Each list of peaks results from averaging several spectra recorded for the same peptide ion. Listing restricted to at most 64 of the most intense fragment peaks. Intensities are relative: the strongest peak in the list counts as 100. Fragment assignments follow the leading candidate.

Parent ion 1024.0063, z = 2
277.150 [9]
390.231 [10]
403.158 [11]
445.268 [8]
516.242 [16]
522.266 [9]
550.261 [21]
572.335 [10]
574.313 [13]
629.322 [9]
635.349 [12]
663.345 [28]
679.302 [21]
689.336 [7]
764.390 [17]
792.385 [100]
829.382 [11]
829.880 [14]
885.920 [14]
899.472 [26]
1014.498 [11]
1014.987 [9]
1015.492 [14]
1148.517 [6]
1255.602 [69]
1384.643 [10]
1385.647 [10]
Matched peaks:
445.268 → y4
574.313 → y5
689.336 → y6
899.472 → y8
1014.498 → y9
1255.602 → y12
1384.643 → y13
829.382 → y15++
885.920 → y16++
277.150 → b2
390.231 → b3
550.261 → b4
663.345 → b5
792.385 → b6
1148.517 → b10
522.266 → a4
635.349 → a5
764.390 → a6
1014.987 → prec-H2O++
403.158 → int C(cam)LE
516.242 → int LC(cam)LE
829.880 → y15++ iso1
1015.492 → prec-H2O++ iso1
1385.647 → y13 iso1
Best match: YLLC(cam)LEPGSDPLDEGQLK
Reliability: firm, 99%
Modified residues: carbamidomethylation on C4; Elemental formula: C90H143N21O31S; Monoisotopic mass: 2045.9980 Da; Intensity explained: 92%

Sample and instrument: The sample was prepared from Zea mays. The data were collected using CID fragmentation.